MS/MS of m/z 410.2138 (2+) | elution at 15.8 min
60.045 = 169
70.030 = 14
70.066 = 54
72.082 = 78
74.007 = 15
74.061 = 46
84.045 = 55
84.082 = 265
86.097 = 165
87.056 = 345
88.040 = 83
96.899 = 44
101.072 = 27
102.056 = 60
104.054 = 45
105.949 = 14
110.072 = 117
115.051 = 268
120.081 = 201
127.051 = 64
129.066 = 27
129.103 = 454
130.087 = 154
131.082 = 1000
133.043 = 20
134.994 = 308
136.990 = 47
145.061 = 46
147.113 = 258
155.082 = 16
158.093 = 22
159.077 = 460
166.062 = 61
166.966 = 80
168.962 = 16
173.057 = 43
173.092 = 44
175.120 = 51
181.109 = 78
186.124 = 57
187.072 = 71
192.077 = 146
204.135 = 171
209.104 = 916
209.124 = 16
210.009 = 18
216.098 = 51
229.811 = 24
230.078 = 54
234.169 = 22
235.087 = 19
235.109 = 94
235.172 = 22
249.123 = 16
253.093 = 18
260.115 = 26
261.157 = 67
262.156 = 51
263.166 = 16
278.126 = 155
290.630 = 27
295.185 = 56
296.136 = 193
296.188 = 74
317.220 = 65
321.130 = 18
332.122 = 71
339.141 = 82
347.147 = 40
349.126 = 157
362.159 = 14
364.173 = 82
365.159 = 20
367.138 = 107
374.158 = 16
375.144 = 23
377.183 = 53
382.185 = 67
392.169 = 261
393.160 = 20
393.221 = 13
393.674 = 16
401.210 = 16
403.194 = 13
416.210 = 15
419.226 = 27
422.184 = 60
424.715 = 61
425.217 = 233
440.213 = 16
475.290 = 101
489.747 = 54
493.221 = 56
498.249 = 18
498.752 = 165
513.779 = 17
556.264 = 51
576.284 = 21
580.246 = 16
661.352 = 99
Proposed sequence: SAGEGTLGK - very strong
Modified residues: none
Molecular formula: C33H58N10O14
Theoretical neutral mass: 818.4134 Da
Mass error: -0.4 ppm
Bond coverage: 6 of 8
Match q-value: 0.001
Species: Mus musculus
Neutral mass: 818.413 Da
Stretches of unproven order: S1-A2, G5-T6
Peak annotations: 60.05 = a1, 74.06 = Imm-T, 84.05 = Imm-E-H2O, 84.08 = Imm-K-NH3, 86.10 = Imm-L/I, 102.06 = Imm-E, 129.10 = y1-H2O, 130.09 = y1-NH3, 131.08 = a2, 147.11 = y1, 159.08 = b2, 186.12 = y2-H2O, 204.14 = y2, 216.10 = b3, 317.22 = y3, 401.21 = prec-H2O^2, 475.29 = y5, 661.35 = y7

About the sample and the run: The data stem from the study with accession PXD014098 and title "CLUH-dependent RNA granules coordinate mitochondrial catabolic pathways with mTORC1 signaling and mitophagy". Sample from Mus musculus. Experimental condition: material: primary hepatocytes; genotype: liver-specific Cluh knockout. The protease used was trypsin. The peptide ions were fragmented by HCD; the mass spectrometer was Q Exactive.